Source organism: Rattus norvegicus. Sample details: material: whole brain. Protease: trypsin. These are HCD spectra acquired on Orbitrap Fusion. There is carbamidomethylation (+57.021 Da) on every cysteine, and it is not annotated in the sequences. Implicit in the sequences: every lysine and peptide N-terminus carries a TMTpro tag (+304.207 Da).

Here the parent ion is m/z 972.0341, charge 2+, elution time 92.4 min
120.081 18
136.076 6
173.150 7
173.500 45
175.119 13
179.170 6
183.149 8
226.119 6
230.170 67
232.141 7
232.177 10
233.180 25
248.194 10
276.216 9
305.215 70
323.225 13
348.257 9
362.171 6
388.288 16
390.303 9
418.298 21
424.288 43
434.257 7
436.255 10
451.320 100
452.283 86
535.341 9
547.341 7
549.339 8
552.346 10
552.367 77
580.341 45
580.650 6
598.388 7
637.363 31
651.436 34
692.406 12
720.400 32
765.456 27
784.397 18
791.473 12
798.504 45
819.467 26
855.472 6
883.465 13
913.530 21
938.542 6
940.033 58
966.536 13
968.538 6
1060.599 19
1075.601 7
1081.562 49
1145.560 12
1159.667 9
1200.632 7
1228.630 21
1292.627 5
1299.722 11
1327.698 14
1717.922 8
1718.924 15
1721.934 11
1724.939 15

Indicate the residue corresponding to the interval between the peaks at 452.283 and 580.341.
Difference 128.058, in line with glutamine (Q) (residue mass 128.059).

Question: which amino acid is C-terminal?
Lysine, i.e. K.

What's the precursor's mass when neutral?
1942.054 Da, from (m/z − 1.00728) × 2.

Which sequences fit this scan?
FQGM[Oxidation]VFDFVTK
ID confidence: very high
Other possibilities: n/a

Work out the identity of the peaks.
[(120.08, "immonium F"), (305.22, "whole tag"), (362.17, "int. VFD"), (424.29, "a1"), (451.32, "y1"), (452.28, "b1"), (535.34, "y2-NH3"), (552.35, "a2"), (552.37, "y2"), (580.34, "b2"), (637.36, "b3"), (651.44, "y3"), (720.40, "b4-CH4SO"), (784.40, "b4"), (798.50, "y4"), (819.47, "b5-CH4SO"), (855.47, "a5"), (883.47, "b5"), (913.53, "y5"), (940.03, "precursor-CH4SO++"), (966.54, "b6-CH4SO"), (1060.60, "y6"), (1081.56, "b7-CH4SO"), (1145.56, "b7"), (1159.67, "y7"), (1228.63, "b8-CH4SO"), (1292.63, "b8"), (1299.72, "y9-CH4SO"), (1327.70, "b9-CH4SO")]